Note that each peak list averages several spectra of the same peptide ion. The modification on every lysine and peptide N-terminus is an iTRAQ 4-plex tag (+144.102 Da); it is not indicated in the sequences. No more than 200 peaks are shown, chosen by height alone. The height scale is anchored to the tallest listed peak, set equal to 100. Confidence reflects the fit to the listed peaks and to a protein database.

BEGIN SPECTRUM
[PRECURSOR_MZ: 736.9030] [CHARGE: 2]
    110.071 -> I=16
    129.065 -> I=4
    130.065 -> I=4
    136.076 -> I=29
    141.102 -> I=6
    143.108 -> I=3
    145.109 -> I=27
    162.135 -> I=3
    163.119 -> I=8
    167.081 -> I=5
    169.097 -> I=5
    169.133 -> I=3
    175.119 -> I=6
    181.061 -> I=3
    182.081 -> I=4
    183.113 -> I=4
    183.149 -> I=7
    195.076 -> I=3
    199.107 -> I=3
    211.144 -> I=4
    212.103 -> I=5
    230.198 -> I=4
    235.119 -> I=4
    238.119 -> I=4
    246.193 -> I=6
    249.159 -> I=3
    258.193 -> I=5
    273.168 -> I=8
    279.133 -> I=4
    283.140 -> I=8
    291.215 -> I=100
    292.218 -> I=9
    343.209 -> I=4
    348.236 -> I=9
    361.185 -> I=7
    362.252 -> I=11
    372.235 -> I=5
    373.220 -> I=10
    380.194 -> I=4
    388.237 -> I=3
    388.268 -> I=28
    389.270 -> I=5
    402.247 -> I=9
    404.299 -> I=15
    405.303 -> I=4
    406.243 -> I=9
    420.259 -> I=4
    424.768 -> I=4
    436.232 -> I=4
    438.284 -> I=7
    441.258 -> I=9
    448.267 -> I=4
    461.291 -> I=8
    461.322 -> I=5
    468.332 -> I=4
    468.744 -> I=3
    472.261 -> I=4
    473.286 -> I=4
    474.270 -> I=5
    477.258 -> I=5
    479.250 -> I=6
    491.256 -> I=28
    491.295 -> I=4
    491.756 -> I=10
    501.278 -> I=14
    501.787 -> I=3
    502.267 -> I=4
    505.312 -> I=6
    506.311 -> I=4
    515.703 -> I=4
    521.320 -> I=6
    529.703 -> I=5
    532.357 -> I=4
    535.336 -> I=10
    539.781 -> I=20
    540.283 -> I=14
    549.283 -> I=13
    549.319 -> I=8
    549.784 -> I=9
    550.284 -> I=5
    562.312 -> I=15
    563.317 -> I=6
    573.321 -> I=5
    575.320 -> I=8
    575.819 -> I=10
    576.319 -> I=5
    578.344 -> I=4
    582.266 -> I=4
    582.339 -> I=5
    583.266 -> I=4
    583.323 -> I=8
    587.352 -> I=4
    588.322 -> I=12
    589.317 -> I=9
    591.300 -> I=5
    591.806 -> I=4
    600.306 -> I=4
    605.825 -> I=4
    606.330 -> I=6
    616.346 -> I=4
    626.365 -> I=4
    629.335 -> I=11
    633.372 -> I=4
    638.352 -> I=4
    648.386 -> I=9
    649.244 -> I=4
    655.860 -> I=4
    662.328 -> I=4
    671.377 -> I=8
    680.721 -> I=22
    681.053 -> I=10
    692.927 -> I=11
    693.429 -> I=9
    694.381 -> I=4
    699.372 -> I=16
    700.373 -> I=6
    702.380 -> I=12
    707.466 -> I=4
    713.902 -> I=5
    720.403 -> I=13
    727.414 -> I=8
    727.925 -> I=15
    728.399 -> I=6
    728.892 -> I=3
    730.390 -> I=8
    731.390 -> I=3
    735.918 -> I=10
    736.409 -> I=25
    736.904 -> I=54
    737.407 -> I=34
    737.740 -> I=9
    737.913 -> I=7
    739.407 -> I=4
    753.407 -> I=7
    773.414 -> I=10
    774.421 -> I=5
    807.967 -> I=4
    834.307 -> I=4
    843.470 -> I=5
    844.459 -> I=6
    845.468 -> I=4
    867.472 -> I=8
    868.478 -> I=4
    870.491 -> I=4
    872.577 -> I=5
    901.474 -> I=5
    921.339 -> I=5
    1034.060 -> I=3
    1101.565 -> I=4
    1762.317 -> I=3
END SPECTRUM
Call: QVSFFSQVDK (0.99)
Matched intensity: 29% | Order taken from the database: S3-F4
Explained peaks:
291.22  y1
406.24  y2
505.31  y3
633.37  y4
720.40  y5
867.47  y6
1101.57  y8
273.17  b1
372.24  b2
606.33  b4
753.41  b5
388.24  y2-H2O
616.35  y4-NH3
441.26  b3-H2O
588.32  b4-H2O
589.32  b4-NH3
578.34  a4
728.40  parent-NH3++
736.90  parent++
145.11  cleaved tag
292.22  y1 isotope
506.31  y3 isotope
728.89  parent-NH3++ isotope
737.41  parent++ isotope
737.91  parent++ 2nd isotope
868.48  y6 isotope

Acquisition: Origin (species): Plasmodium falciparum. Fragmented by HCD.